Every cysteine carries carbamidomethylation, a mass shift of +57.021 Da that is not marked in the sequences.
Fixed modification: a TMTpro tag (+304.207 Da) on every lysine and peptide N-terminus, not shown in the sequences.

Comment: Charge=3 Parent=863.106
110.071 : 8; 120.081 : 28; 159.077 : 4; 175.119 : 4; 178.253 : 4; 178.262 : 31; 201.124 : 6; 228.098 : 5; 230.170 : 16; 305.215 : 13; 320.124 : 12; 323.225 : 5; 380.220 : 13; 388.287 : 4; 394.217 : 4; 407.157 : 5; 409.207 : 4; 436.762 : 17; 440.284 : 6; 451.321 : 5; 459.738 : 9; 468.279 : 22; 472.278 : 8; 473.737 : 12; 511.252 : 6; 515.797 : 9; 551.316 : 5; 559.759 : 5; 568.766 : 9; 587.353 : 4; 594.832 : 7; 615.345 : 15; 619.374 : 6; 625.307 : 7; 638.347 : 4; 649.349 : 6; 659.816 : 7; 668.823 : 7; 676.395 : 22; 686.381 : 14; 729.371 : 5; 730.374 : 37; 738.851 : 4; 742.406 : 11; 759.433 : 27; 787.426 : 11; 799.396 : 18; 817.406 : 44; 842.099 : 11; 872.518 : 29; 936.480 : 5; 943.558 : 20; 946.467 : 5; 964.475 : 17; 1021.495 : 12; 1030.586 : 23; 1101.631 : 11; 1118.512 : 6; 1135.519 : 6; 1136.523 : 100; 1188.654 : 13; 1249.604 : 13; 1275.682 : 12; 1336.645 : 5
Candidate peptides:
* YFDSFGDLSS[-18.0106]ASAIM[+15.9949]GNAK: 45%
* YFDSFGDLSSAS[-18.0106]AIM[+15.9949]GNAK: 35%
* YFDSFGDLS[-18.0106]SASAIM[+15.9949]GNAK: 10%
Observed mass: 2586.296 Da
Peak identities (first sequence):
- 451.32: y(1)
- 468.28: b(1)
- 615.35: b(2)
- 730.37: b(3)
- 817.41: b(4)
- 964.48: b(5)
- 1021.50: b(6)
- 1136.52: b(7)
- 1249.60: b(8)
- 1336.65: b(9)
- 619.37: y(3)-NH3
- 676.40: y(4)-NH3
- 799.40: b(4)-H2O
- 946.47: b(5)-H2O
- 1118.51: b(7)-H2O
- 440.28: a(1)
- 587.35: a(2)
- 936.48: a(5)
- 159.08: internal AS
- 201.12: internal LS
- 228.10: internal SS[-18.0106]A
- 320.12: internal FGD
- 407.16: internal DSFG
- 120.08: imm F
- 305.22: cleaved tag

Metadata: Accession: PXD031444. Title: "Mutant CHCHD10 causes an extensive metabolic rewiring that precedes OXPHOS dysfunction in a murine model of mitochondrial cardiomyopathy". Sample from Mus musculus. The sample: material: heart. enzyme=trypsin. The instrument in this experiment was Orbitrap Fusion Lumos; ions were fragmented by HCD.